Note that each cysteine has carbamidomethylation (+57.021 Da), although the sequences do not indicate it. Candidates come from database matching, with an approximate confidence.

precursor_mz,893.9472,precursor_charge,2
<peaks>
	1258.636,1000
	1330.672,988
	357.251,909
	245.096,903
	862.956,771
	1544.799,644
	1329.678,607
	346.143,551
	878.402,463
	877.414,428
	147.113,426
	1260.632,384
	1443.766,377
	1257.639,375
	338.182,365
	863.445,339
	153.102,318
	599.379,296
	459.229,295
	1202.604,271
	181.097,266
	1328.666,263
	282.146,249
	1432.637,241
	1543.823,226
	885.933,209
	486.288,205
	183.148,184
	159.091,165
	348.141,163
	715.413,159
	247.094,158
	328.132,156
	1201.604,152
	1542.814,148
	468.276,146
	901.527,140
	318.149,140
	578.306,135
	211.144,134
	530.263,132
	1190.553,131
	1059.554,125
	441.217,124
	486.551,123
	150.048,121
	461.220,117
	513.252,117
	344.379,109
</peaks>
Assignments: [(147.113, "y1"), (357.251, "y3"), (486.288, "y4"), (599.379, "y5"), (1257.639, "y12"), (1328.666, "y13"), (1542.814, "y15"), (245.096, "b2"), (346.143, "b3"), (459.229, "b4"), (530.263, "b5"), (468.276, "y4-H2O"), (181.097, "b2-CH4SO"), (282.146, "b3-CH4SO"), (328.132, "b3-H2O"), (441.217, "b4-H2O"), (318.149, "a3"), (1543.823, "y15 13C")]
Proposed peptides: {"PM[Oxidation]TLAGGNESVDLEPIK": 0.95}
PTMs: oxidation on M2
Explained intensity: 38%
Bonds covered: 8 of 16
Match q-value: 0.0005
From protein: DNA, SC111 (AO090701000238, Q2U8Z1)
Position in protein: 58-74
Protein's organism: Aspergillus oryzae
Observed mass: 1785.880 Da

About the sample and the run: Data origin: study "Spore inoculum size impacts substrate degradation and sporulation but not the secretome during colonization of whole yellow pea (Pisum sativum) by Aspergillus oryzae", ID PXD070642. Organisms in this study: Lathyrus oleraceus and Aspergillus oryzae RIB40. Conditions of this sample: material: aqueous extract of colonized pea; time: 7 days; medium: whole yellow pea (solid-state fermentation). Digestion was done with trypsin. The data come from Orbitrap Exploris 480.